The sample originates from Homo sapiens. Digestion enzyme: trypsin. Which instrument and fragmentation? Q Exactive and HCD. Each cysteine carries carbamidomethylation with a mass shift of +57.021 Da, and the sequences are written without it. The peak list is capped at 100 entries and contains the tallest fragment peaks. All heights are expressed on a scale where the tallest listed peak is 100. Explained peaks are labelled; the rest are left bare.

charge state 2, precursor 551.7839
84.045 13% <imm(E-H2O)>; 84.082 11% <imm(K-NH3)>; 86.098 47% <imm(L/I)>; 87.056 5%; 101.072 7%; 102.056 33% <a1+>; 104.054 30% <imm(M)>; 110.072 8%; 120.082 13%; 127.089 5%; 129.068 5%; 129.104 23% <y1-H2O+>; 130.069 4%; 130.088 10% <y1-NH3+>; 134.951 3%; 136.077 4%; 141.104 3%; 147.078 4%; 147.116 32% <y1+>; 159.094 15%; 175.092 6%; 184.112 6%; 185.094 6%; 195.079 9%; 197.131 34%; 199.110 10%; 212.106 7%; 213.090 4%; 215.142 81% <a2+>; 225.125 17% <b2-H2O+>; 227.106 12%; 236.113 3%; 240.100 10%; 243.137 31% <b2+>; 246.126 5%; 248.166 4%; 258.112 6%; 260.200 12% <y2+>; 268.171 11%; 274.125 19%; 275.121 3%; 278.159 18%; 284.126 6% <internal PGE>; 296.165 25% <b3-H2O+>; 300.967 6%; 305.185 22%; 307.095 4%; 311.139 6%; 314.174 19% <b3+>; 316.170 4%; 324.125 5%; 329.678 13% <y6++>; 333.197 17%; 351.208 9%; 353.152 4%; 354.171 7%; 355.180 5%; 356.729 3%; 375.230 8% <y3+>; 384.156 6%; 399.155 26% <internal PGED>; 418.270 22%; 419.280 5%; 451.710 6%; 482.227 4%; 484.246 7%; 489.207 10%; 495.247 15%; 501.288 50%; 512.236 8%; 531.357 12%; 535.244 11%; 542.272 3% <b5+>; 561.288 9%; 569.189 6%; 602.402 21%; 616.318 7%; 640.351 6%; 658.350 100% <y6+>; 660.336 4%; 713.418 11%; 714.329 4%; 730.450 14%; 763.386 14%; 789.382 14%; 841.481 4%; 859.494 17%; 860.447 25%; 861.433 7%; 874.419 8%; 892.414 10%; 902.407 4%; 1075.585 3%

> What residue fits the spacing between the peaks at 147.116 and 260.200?
Peak-to-peak difference 113.084; matches leucine or isoleucine (L/I), residue mass 113.084.

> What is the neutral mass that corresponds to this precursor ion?
1101.553 Da; that is (m/z − 1.00728) times 2.

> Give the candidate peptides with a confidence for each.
{"ELAMPGEDLK": 0.99}

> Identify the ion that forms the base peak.
Peak at m/z 658.350, assigned y6+: the last 6 residues (PGEDLK), charge 1+.

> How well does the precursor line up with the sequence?
Computed m/z 551.7761, giving +14.2 ppm error.

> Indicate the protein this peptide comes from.
Elongation factor Tu, mitochondrial (TUFM, P49411), residues 399 to 408.